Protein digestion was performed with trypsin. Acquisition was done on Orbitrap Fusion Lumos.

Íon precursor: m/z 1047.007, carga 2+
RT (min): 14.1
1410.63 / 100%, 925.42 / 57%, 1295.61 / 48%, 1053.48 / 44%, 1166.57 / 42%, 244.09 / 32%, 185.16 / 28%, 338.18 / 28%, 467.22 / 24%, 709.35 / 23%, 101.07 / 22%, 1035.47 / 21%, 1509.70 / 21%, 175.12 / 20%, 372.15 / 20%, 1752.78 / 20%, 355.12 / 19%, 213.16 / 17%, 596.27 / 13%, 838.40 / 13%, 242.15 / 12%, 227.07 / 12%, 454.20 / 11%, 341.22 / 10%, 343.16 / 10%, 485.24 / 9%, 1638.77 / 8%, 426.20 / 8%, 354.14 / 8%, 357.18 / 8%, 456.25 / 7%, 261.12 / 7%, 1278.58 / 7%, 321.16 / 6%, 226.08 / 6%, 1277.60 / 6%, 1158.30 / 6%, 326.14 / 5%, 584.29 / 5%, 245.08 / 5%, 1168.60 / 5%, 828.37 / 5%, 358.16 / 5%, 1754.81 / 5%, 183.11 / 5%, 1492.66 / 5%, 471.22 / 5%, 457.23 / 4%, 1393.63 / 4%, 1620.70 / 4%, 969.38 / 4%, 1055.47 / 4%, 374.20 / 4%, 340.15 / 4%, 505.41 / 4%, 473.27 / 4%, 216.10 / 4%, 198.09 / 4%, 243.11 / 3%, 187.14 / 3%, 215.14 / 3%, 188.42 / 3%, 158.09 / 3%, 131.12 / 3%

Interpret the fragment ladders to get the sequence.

The 2+ precursor ion, m/z 1047.007, has neutral mass 2091.999 Da.

With water plus a proton (19.018) as the starting point, the y ladder from the C-terminus reads:
y1 175.12: +156.10 = R
y2 338.18: +163.06 = Y
y3 467.22: +129.04 = E
y4 596.27: +129.05 = E
y5 709.35: +113.08 = L/I
y6 838.40: +129.05 = E
y7 925.42: +87.02 = S
y8 1053.48: +128.06 = Q
y9 1166.57: +113.09 = L/I
y10 1295.61: +129.04 = E
y11 1410.63: +115.02 = D
y12 1509.70: +99.07 = V
y14 1752.78: +243.08 = a gap, perhaps D + Q, or E + N
Between the last y ion and the whole peptide (MH+): 340.23 = a gap (residues unknown)

The b ladder begins at 1.007 (a proton) and is read from the N-terminus:
b2 213.16: +212.15 = a gap, perhaps L/I + V
b3 341.22: +128.06 = Q
b4 456.25: +115.03 = D
b5 584.29: +128.04 = Q

These singly charged ions give only part of the sequence: {212.15}QDQVDELQSELEEYR. Any L could be I.

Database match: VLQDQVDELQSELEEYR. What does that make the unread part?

VL accounts for the 212.15 gap (calc. 212.152).
Its calculated mass is 2091.996 Da, and the precursor gives 2091.999.

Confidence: 99%
Peak identities:
101.07	imm(Q)
158.09	y(1)-17
175.12	y(1)
185.16	a(2)
198.09	int QS-18
213.16	b(2)
216.10	int QS
227.07	int DE-18
242.15	int LQ
244.09	int QD
245.08	int DE
321.16	y(2)-17
338.18	y(2)
341.22	b(3)
343.16	int DQV
357.18	int LQD
372.15	int QDQ
456.25	b(4)
467.22	y(3)
485.24	int LQDQ
584.29	b(5)
596.27	y(4)
709.35	y(5)
838.40	y(6)
925.42	y(7)
1035.47	y(8)-18
1053.48	y(8)
1166.57	y(9)
1168.60	b(10)
1277.60	y(10)-18
1278.58	y(10)-17
1295.61	y(10)
1393.63	y(11)-17
1410.63	y(11)
1492.66	y(12)-17
1509.70	y(12)
1752.78	y(14)